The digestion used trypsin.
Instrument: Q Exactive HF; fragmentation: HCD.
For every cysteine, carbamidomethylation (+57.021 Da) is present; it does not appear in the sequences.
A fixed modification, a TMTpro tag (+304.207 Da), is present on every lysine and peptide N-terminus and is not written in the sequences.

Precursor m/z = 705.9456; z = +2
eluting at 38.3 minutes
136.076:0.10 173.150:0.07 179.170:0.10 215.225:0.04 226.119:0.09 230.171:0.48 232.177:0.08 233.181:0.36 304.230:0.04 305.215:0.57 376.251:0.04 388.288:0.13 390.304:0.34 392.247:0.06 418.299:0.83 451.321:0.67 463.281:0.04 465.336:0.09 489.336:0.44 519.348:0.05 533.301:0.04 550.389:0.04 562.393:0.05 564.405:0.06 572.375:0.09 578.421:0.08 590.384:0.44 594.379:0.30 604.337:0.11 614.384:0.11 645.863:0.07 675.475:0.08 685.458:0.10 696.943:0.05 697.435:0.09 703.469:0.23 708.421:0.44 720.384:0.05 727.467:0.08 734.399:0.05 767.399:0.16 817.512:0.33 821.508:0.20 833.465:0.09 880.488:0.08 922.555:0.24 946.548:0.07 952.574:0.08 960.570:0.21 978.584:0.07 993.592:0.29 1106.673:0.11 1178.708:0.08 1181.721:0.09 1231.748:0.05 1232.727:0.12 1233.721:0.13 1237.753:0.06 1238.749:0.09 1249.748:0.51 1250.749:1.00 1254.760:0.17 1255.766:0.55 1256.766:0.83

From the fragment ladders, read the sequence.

At charge 2+, a precursor m/z of 705.9456 gives a neutral mass of 1409.877 Da.

The y-ion series, read from the C-terminus, with a start of 19.018 (water plus a proton):
y1 451.321: +432.303 = K(+304.21)
y2 594.379: +143.058 = E(+14.02)
y3 708.421: +114.042 = N
y4 821.508: +113.087 = L/I
y5 922.555: +101.047 = T
y6 993.592: +71.037 = A
MH+ - last y ion: 417.29 = L/I with the terminal +304.21

In the b series, reading runs from the N-terminus and begins at a proton (1.007):
b1 418.299: +417.292 = L/I with the terminal +304.21
b2 489.336: +71.037 = A
b3 590.384: +101.048 = T
b4 703.469: +113.085 = L/I
b5 817.512: +114.043 = N
b6 960.570: +143.058 = E(+14.02)
What remains between the final b ion and the whole peptide (MH+, less water)? 432.30 = K(+304.21)

The spectrum matches LATLNE(me)K, whose calculated mass is 1409.874 Da. The mass differences alone cannot distinguish L from I.

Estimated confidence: 90%
Marked peaks: 305.215: whole tag | 390.304: a1 | 418.299: b1 | 451.321: y1 | 489.336: b2 | 562.393: a3 | 572.375: b3-H2O | 590.384: b3 | 594.379: y2 | 675.475: a4 | 685.458: b4-H2O | 696.943: precursor-H2O 2+ | 697.435: precursor-NH3 2+ | 703.469: b4 | 708.421: y3 | 817.512: b5 | 821.508: y4 | 922.555: y5 | 960.570: b6 | 993.592: y6